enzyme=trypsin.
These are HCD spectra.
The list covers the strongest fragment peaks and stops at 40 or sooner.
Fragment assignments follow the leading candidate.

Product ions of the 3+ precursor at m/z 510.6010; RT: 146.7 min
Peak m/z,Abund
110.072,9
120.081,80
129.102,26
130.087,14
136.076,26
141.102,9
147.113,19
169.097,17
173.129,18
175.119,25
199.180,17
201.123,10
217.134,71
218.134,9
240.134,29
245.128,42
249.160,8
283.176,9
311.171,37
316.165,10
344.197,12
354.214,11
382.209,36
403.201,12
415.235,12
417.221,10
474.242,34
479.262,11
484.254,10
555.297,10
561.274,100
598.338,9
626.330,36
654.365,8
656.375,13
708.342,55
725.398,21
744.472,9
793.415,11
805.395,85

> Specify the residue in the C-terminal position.
Arginine, written R.

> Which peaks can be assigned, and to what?
175.119 y1+ | 417.221 y4+ | 474.242 y5+ | 561.274 y6+ | 708.342 y7+ | 805.395 y8+ | 403.201 y8++ | 169.097 b2+ | 240.134 b3+ | 311.171 b4+ | 382.209 b5+ | 479.262 b6+ | 626.330 b7+ | 725.398 b8+ | 141.102 a2+ | 283.176 a4+ | 354.214 a5+ | 598.338 a7+ | 217.134 int(PF-CO) | 245.128 int(PF) | 316.165 int(APF) | 344.197 int(PFV) | 415.235 int(APFV) | 120.081 immonium F

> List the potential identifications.
APAAAPFVPFSGGGQR (confidence 0.98)

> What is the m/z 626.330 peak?
The ion b7+ accounts for m/z 626.330: the first 7 residues (APAAAPF), charge 1+.

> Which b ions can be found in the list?
b2, b3, b4, b5, b6, b7 and b8.

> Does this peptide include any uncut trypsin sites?
None were missed.